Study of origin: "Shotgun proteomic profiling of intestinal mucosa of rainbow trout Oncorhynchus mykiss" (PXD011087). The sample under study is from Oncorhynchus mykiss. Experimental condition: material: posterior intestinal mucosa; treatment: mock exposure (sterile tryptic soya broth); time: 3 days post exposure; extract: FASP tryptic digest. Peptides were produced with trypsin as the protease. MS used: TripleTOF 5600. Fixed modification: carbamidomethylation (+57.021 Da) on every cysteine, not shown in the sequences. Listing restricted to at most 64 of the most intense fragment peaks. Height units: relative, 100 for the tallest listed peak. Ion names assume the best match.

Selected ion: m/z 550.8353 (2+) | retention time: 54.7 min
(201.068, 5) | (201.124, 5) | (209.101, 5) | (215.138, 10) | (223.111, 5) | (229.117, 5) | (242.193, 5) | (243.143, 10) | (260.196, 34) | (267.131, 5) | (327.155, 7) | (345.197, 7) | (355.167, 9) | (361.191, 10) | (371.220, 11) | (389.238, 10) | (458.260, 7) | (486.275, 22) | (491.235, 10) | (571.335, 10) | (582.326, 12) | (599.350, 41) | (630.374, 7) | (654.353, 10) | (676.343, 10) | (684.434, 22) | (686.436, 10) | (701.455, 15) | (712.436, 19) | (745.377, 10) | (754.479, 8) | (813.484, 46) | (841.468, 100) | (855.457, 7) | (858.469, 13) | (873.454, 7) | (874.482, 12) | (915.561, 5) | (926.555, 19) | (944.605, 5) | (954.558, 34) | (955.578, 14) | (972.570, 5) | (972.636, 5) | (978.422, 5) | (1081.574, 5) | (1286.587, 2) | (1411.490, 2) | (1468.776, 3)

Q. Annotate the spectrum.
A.
m/z 260.20: y2
m/z 389.24: y3
m/z 243.14: b2
m/z 486.28: b4
m/z 599.35: b5
m/z 712.44: b6
m/z 841.47: b7
m/z 954.56: b8
m/z 582.33: b5-NH3
m/z 684.43: a6
m/z 813.48: a7
m/z 201.12: int(DL-CO)
m/z 229.12: int(DL)

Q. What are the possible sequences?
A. NKKDLIELK
ID confidence: very strong, 98%

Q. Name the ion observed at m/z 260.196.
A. The ion y2 gives the peak at m/z 260.196; it corresponds to the last 2 residues (LK), charge 1+.

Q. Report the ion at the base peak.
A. m/z 841.468 is labelled b7, which refers to the first 7 residues (NKKDLIE), charge 1+.